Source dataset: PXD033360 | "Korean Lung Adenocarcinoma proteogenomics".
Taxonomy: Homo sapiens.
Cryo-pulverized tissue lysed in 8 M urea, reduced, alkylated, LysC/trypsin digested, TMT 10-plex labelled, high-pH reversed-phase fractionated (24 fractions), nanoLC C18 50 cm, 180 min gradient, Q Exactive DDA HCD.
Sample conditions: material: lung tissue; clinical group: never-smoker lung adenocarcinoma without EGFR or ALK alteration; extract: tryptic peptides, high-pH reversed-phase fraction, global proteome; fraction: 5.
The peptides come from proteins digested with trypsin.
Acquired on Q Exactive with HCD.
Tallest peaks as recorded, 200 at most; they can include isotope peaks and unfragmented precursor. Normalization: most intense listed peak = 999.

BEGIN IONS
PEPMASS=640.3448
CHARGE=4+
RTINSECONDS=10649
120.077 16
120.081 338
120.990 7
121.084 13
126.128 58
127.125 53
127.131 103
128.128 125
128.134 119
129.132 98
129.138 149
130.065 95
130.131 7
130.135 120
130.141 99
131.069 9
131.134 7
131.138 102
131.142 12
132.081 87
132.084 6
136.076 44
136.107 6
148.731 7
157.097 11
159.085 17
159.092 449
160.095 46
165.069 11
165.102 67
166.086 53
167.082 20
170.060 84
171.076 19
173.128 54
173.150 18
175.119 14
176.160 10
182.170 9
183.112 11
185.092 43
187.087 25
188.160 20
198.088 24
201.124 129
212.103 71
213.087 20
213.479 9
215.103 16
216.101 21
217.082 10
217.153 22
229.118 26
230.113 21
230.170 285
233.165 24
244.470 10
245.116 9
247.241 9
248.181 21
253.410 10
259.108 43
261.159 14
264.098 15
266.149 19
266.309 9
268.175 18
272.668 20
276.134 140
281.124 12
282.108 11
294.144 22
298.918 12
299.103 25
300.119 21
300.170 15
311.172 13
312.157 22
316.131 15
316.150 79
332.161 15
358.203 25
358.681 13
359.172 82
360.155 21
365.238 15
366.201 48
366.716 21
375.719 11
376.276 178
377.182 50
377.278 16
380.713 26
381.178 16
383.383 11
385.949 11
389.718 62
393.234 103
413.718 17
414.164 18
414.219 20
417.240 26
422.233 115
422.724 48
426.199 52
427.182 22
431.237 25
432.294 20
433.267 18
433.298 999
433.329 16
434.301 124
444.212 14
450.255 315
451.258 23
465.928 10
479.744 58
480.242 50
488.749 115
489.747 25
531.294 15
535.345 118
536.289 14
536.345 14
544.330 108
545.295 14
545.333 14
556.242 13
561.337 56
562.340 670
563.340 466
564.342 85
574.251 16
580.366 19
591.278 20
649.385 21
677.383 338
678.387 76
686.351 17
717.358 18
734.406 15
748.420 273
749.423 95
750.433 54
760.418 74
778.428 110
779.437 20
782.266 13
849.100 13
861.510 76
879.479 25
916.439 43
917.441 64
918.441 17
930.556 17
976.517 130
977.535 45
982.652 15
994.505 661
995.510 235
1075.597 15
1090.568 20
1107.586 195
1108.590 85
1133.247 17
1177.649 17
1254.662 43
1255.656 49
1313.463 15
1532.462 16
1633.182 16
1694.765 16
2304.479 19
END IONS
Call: (+229.16)-YGINTTDIFQTVDLWEGK(+229.16)
Assignment confidence: high
PTMs: a TMT 6/10/11-plex tag on the N-terminus and a TMT 6/10/11-plex tag on K18 | Calculated monoisotopic mass: 2557.3470 Da | Matched intensity: 77% | Backbone bonds with an ion: 14 of 17 | Species: Homo sapiens | Neutral mass: 2557.350 Da | Stretches of unproven order: I3-N4, Q10-T11, V12-D13
Ion assignments: immonium F (120.081), immonium F 13C (121.084), reporter ion (126.128), reporter ion (127.125), reporter ion (127.131), reporter ion (128.128), reporter ion (128.134), reporter ion (129.132), reporter ion (129.138), reporter ion (130.131), reporter ion (130.135), reporter ion (130.141), reporter ion (131.134), reporter ion (131.138), reporter ion (131.142), immonium Y (136.076), immonium W (159.092), immonium W 13C (160.095), int TV-CO (173.128), int TV-H2O (183.112), int TV (201.124), int QT-H2O (212.103), int VD (215.103), int TD (217.082), y2(2+) (217.153), int DI (229.118), int QT (230.113), tag ion (230.170), int IF-CO (233.165), int IF (261.159), y3-H2O(2+) (272.668), int FQ (276.134), int LW (300.170), int WE (316.131), int TVD (316.150), int FQT-H2O (359.172), a1 (365.238), y4-NH3(2+) (366.201), y1 (376.276), int FQT (377.182), y1 13C (377.278), b1 (393.234), y2 (433.298), y2 13C (434.301), int QTVD (444.212), b2 (450.255), b2 13C (451.258), a3 (535.345), a3 13C (536.345), y3-H2O (544.330), y3-H2O 13C (545.333), y3 (562.340), y3 13C (563.340), y3 13C2 (564.342), a4 (649.385), b4 (677.383), b4 13C (678.387), y4 (748.420), y4 13C (749.423), a5 (750.433), b5-H2O (760.418), b5 (778.428), b5 13C (779.437), y5 (861.510), b6 (879.479), b7 (994.505), b7 13C (995.510), y7 (1075.597), b8-NH3 (1090.568), b8 (1107.586), b8 13C (1108.590), b9 (1254.662), b9 13C (1255.656)